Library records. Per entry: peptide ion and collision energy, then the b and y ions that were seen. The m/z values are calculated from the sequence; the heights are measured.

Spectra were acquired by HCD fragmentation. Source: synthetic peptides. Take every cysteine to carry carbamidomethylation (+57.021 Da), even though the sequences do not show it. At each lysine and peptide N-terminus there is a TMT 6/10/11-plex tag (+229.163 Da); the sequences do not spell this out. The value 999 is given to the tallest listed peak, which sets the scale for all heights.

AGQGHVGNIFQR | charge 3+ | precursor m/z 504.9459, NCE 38
120.0811 50 immonium F
175.1190 180 y1
301.2073 40 b1
303.1775 50 y2
340.6875 769 b5²⁺
358.2288 80 b2
390.2217 70 b6²⁺
418.7325 70 b7²⁺
450.2459 120 y3
475.7539 190 b8²⁺
485.7645 30 y8²⁺
486.2874 330 b3
532.2960 80 b9²⁺
543.3088 999 b4
563.3300 80 y4
605.8301 10 b10²⁺
606.8152 10 y11²⁺
677.3729 130 y5
680.3677 140 b5
734.3944 899 y6
833.4628 400 y7
970.5217 10 y8
1027.5432 10 y9

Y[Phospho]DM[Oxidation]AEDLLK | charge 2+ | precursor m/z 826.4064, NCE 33
376.2757 999 y1
473.1999 170 b1
489.3598 210 y2
588.2268 609 b2
602.4438 809 y3
717.4708 200 y4
735.2622 50 b3
806.2993 50 b4
846.5134 120 y5
917.5505 130 y6
935.3419 60 b5
1050.3689 250 b6
1064.5859 130 y7
1163.4529 70 b7
1179.6129 50 y8
1276.5370 100 b8

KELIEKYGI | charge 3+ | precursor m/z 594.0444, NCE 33
189.1234 30 y2
294.2177 240 b1²⁺
352.1867 30 y3
358.7390 999 b2²⁺
415.2810 919 b3²⁺
471.8231 659 b4²⁺
536.3444 569 b5²⁺
587.4281 50 b1
709.4446 230 y4
714.9733 90 b6²⁺
716.4707 40 b2
829.5547 60 b3
838.4872 370 y5
942.6389 40 b4
951.5712 210 y6
1064.6553 160 y7
1071.6814 40 b5
1193.6979 30 y8